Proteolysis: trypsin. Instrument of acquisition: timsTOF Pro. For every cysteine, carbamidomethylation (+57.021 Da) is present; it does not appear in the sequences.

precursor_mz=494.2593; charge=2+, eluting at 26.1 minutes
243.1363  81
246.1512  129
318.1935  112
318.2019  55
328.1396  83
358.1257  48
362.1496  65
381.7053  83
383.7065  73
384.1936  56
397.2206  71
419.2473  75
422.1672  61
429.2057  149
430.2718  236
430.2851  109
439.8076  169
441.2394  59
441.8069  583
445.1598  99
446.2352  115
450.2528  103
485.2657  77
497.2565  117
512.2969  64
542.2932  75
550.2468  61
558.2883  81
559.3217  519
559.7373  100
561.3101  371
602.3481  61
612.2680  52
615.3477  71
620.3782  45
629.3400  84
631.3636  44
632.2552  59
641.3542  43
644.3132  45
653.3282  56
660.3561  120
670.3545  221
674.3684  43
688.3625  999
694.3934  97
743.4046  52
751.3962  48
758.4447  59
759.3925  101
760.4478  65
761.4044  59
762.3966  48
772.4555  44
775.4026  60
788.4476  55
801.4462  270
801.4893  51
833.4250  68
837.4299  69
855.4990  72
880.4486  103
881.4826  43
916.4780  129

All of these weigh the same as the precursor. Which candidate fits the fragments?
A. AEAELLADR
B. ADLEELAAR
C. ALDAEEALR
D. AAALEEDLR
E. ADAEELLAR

ADLEELAAR, candidate B. Matches among the b and y ions: 1 for A, 7 for B, 2 for C, 1 for D and 3 for E.

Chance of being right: 99%
Peaks accounted for: 246.1512 (y2), 430.2718 (y4), 559.3217 (y5), 688.3625 (y6), 801.4462 (y7), 916.4780 (y8), 429.2057 (b4), 542.2932 (y5-NH3), 670.3545 (y6-H2O)